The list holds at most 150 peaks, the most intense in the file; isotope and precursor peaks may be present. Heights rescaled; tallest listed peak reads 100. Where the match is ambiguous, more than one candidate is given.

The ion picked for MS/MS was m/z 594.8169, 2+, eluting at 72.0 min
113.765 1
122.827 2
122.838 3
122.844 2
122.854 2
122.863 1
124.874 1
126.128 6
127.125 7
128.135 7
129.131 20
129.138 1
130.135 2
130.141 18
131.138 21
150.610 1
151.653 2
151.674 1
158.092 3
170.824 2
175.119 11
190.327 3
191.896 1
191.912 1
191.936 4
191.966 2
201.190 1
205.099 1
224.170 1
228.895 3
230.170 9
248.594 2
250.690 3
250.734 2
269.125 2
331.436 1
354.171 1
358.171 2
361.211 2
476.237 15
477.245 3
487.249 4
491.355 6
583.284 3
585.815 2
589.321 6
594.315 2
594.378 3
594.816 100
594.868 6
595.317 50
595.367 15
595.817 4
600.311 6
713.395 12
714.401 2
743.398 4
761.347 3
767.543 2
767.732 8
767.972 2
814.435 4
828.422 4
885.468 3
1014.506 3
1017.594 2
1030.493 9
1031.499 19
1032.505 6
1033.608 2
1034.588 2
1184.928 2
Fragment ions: 126.128 (reporter), 127.125 (reporter), 128.135 (reporter), 129.131 (reporter), 129.138 (reporter), 130.135 (reporter), 130.141 (reporter), 131.138 (reporter), 158.092 (y1-NH3), 175.119 (y1), 230.170 (cleaved tag), 358.171 (y3-NH3), 361.211 (b1), 476.237 (b2), 583.284 (y6-NH3), 585.815 (precursor-H2O 2+), 589.321 (b3), 594.816 (precursor 2+), 595.317 (precursor 2+ isotope), 595.817 (precursor 2+ 2nd isotope), 600.311 (y6), 713.395 (y7), 714.401 (y7 isotope), 743.398 (b5), 814.435 (b6), 828.422 (y8), 885.468 (b7), 1014.506 (b8)
Proposed peptide: [+229.1629]-MDLPGAAER (99%)
Modifications: a TMT 6/10/11-plex tag on the N-terminus
Formula: C47[13C]4H86N13[15N]O16S
Theoretical neutral mass: 1187.6171 Da
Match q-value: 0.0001
Protein: GTPase Obg (obgE, A0AAP8J200)
Organism: Lacticaseibacillus rhamnosus
Neutral mass: 1187.619 Da
Residues whose order the peaks leave open: P4-G5

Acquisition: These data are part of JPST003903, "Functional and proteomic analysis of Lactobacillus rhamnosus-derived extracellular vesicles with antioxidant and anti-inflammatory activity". organism=Lacticaseibacillus rhamnosus. Sample details: strain: BS-Pro-8 (KCTC 15876BP); material: bacterial vesicles (extracellular vesicles and cell-derived vesicles, pooled); method: TMT 6-plex, nano-LC C18, Orbitrap Exploris 480; tmt channels: extracellular vesicles and cell-derived vesicles. The peptides come from proteins digested with trypsin. Fragmented by HCD.